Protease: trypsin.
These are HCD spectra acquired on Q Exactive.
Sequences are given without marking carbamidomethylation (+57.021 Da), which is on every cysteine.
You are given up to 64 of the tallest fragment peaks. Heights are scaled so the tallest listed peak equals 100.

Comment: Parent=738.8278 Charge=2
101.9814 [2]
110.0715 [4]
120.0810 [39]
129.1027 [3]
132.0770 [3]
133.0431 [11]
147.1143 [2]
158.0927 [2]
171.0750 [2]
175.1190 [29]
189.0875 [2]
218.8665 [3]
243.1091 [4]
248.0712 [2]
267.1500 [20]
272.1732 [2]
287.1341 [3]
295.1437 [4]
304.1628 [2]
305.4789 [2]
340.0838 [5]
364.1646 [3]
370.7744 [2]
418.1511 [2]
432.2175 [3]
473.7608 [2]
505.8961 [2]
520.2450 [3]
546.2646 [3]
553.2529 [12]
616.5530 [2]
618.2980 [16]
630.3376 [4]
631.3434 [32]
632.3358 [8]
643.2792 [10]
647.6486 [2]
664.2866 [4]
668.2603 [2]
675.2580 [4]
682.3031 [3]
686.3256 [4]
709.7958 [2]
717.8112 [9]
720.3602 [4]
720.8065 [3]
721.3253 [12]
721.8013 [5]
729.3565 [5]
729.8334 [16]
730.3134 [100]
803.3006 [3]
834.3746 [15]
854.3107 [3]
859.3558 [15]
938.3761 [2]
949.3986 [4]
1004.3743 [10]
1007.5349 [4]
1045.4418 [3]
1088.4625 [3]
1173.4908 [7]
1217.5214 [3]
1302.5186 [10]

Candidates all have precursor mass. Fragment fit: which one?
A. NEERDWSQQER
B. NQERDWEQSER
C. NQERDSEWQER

Candidate C, NQERDSEWQER. b and y ions that find a matching peak: 6 for A, 9 for B and 14 for C.

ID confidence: 0.99
Ions assigned: {"158.0927": "y1-NH3", "175.1190": "y1", "243.1091": "b2", "287.1341": "y2-NH3", "304.1628": "y2", "432.2175": "y3", "553.2529": "y8²⁺", "618.2980": "y4", "643.2792": "b5", "729.8334": "prec-H2O²⁺", "730.3134": "b6", "834.3746": "y6", "859.3558": "b7", "949.3986": "y7", "1045.4418": "b8", "1088.4625": "y8-NH3", "1173.4908": "b9", "1217.5214": "y9-NH3", "1302.5186": "b10"}